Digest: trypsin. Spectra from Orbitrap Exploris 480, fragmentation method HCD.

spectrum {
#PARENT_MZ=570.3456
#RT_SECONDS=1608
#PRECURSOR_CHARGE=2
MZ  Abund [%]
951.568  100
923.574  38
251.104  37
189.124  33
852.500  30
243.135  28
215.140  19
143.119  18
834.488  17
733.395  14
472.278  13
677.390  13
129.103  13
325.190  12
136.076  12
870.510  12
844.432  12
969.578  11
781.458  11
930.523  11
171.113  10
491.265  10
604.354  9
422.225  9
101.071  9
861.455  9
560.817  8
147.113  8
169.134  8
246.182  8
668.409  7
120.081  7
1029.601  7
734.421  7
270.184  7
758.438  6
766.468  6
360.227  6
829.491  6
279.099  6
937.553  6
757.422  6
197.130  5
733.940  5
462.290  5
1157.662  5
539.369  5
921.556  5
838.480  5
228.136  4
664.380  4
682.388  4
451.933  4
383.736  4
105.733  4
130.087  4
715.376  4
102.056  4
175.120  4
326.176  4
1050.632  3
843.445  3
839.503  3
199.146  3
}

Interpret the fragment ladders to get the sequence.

Taking the precursor at m/z 570.3456 with its charge of 2+, we get a neutral mass of 1138.677 Da.

From a start of water plus a proton (19.018), the y ions read from the C-terminal end:
y2 189.124: +170.106 = possibly A + V, or G + L/I
y 472.278: +283.154 = an open gap
y 757.422: +285.144 = possibly E + R, or V + W
y 870.510: +113.088 = L/I
y 969.578: +99.068 = V
Step from the last y ion to MH+: 170.11 = possibly A + V, or G + L/I

b ions read from the N-terminal end; the starting point is a proton (1.007):
b2 171.113: +170.106 = possibly A + V, or G + L/I
b3 270.184: +99.071 = V
b5 539.369: +269.185 = possibly L/I + R
b6 668.409: +129.040 = E
b8 852.500: +184.091 = possibly P + S
b9 951.568: +99.068 = V
b10 1050.632: +99.064 = V
MH+ less water exceeds the last b ion by 71.04, corresponding to A

Across the two ladders, b 539.369 to the complement of y 757.422: 156.10 = R

These singly charged ions give only part of the sequence: <170.106>VLRE<184.091>VVA. L stands for leucine or isoleucine, which have the same mass.

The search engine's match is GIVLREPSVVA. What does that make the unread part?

GI accounts for the 170.106 gap (calc. 170.106).
PS accounts for the 184.091 gap (calc. 184.085).
Whole peptide: calculated 1138.671 Da, measured 1138.677.

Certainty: confident
Assigned peaks:
951.568,b9
923.574,a9
189.124,y2
852.500,b8
143.119,a2
834.488,b8-H2O
472.278,y5
870.510,y8
969.578,y9
171.113,b2
668.409,b6
270.184,b3
757.422,y7
539.369,b5
102.056,imm E
1050.632,b10